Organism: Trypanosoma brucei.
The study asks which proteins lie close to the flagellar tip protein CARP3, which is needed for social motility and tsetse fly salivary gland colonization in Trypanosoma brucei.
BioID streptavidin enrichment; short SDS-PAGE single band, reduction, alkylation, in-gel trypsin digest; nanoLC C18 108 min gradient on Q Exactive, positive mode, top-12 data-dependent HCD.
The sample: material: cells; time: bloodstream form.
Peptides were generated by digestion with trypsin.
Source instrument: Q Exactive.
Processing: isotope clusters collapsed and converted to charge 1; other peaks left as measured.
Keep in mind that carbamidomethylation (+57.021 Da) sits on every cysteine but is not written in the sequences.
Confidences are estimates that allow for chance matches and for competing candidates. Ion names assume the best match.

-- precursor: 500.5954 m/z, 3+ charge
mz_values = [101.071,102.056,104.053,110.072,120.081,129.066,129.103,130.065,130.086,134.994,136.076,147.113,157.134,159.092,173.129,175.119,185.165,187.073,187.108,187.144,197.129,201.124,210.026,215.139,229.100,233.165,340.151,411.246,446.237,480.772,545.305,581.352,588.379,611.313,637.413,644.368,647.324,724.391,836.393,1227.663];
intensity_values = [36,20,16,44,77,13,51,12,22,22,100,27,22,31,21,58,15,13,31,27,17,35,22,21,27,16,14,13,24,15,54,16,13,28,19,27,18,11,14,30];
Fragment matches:
| m/z | ion |
|---|---|
| 175.119 | y1 +R |
| 446.237 | y4 +EAA |
| 545.305 | y5 +V |
| 644.368 | y6 +V |
| 340.151 | b3-H2O |
| 201.124 | a2 |
| 101.071 | immonium Q |
| 102.056 | immonium E |
Proposed sequence: VEEELQQVVEAAR
Reliability: fairly high
PTMs: none | Elemental formula: C63H106N18O24 | Theoretical neutral mass: 1498.7627 Da | Explained intensity: 24% | Bond coverage: 4 of 12 | From protein: serine C-palmitoyltransferase (Tb04.5E12.470, Q580D0) | Location: 426-438 | Neutral mass: 1498.764 Da | Stretches of unproven order: V1-Q7, E10-A12